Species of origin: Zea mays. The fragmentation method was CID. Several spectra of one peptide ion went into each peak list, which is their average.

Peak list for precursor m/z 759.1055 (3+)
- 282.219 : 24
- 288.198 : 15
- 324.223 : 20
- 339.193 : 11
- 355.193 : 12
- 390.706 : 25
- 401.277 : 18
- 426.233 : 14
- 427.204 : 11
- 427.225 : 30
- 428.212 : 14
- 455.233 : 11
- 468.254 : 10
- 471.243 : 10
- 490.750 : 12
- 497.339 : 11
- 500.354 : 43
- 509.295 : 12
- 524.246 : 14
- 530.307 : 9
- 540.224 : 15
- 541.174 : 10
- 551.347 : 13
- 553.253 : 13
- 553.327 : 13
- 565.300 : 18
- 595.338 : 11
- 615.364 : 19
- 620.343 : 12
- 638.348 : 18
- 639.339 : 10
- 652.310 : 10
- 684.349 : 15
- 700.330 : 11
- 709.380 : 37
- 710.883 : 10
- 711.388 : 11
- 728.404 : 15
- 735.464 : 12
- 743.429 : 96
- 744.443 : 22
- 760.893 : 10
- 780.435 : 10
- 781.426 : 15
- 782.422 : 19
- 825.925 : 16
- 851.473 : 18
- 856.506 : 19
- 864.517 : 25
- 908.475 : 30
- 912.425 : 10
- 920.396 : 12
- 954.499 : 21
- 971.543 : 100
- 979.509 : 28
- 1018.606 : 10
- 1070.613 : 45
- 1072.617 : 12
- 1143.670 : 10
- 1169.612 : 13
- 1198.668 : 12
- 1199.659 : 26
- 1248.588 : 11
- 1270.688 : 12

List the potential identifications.
  LLPVLAGAEAAAGAVDLQDVLLR - near certain, 99%

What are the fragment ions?
y2 288.198
b3 324.223
y3 401.277
y4 500.354
int PVLAGA 509.295
y5 615.364
b8 735.464
y6 743.429
y6 isotope 744.443
y17-H2O++ 825.925
y7 856.506
b9 864.517
y8-NH3 954.499
y8 971.543
y9 1070.613
y22-H2O++ 1072.617
y11 1198.668

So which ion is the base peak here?
The ion at m/z 971.543 is y8, corresponding to the last 8 residues (DLQDVLLR), charge 1+.

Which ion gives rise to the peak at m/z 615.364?
m/z: 615.364 | Ion: y5 | Description: the last 5 residues (DVLLR), charge 1+